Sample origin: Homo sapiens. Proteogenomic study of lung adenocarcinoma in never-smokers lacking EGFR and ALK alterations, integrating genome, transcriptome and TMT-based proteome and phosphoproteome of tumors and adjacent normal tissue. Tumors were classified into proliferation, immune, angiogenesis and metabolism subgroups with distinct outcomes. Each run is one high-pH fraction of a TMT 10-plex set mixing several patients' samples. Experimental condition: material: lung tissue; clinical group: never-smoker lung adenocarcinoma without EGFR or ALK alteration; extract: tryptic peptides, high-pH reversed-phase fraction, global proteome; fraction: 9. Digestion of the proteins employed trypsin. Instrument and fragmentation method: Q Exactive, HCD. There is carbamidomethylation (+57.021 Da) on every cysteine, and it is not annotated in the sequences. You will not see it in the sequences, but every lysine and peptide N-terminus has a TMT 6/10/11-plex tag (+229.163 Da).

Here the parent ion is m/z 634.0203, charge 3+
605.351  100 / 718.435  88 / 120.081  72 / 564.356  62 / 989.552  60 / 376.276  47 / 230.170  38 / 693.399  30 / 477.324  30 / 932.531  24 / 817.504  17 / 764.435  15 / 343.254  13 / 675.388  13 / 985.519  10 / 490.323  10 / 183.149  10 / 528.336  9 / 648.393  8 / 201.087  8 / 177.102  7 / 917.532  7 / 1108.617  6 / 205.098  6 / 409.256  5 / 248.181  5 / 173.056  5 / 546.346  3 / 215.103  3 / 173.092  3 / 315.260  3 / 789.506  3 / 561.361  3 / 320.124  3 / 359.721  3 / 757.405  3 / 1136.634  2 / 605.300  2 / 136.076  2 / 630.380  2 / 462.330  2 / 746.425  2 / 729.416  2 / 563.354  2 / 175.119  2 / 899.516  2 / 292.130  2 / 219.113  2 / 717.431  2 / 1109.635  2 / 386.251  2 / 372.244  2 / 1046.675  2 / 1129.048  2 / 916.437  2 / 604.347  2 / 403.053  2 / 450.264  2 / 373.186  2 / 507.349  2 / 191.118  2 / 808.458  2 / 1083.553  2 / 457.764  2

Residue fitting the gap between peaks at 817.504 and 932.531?
The step is 115.027; aspartate (D) has residue mass 115.027 and matches it.

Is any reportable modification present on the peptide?
None.

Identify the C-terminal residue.
Lysine (K).

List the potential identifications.
1. LFDLVDGFAESTK, probability 0.99

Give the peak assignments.
  376.276 y1+
  477.324 y2+
  564.356 y3+
  693.399 y4+
  764.435 y5+
  1083.553 y8+
  343.254 b1+
  490.323 b2+
  605.351 b3+
  718.435 b4+
  817.504 b5+
  932.531 b6+
  989.552 b7+
  546.346 y3-H2O+
  675.388 y4-H2O+
  746.425 y5-H2O+
  315.260 a1+
  462.330 a2+
  789.506 a5+
  173.056 internal DG
  173.092 internal AE-CO
  177.102 internal GF-CO
  191.118 internal FA-CO
  201.087 internal AE
  205.098 internal GF
  215.103 internal VD
  219.113 internal FA
  320.124 internal DGF
  120.081 imm. F
  230.170 tag ion

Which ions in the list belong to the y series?
y1, y2, y3, y4, y5 and y8.